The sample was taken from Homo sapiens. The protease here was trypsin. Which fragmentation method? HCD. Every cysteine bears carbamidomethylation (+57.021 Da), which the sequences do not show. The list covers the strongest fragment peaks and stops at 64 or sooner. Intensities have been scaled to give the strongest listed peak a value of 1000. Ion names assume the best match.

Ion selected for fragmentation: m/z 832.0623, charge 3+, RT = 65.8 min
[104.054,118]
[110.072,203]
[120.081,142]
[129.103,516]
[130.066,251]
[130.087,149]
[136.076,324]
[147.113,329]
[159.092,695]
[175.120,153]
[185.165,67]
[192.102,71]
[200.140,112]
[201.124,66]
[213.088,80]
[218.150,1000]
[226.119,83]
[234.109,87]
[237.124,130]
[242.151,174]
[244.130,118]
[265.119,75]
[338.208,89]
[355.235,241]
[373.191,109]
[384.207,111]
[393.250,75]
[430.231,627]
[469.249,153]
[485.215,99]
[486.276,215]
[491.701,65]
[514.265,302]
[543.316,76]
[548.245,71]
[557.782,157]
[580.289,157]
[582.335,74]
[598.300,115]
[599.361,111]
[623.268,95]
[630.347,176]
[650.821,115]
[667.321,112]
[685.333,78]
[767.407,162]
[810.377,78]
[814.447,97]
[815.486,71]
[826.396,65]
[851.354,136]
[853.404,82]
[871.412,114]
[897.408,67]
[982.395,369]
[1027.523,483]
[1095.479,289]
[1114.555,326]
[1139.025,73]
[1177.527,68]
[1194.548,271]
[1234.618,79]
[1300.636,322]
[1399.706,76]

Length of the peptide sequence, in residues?
It contains 22 residues.

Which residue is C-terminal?
Lysine, written K.

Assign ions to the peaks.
{"147.11": "y1", "218.15": "y2", "430.23": "y4", "543.32": "y5", "630.35": "y6", "767.41": "y7", "384.21": "y7 2+", "1027.52": "y9", "514.27": "y9 2+", "1114.56": "y10", "557.78": "y10 2+", "1300.64": "y11", "650.82": "y11 2+", "1399.71": "y12", "265.12": "b2", "623.27": "b5", "851.35": "b8", "982.40": "b9", "491.70": "b9 2+", "1095.48": "b10", "548.25": "b10 2+", "1194.55": "b11", "1139.03": "b20 2+", "129.10": "y1-H2O", "130.09": "y1-NH3", "200.14": "y2-H2O", "201.12": "y2-NH3", "1177.53": "b11-NH3", "237.12": "a2", "826.40": "prec-NH3 3+", "213.09": "int PD", "244.13": "int DK", "373.19": "int VWS", "485.22": "int SPYH", "486.28": "int LVWS", "598.30": "int PYHSI", "104.05": "imm M", "110.07": "imm H", "136.08": "imm Y", "159.09": "imm W"}

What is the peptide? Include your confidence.
YTDKDNGGMLVWSPYHSIPDAK [0.99]

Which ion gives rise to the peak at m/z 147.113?
The peak at m/z 147.113 is the ion y1, which here means the last residue (K), charge 1+.

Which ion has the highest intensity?
The identity of the m/z 218.150 peak is y2: the last 2 residues (AK), charge 1+.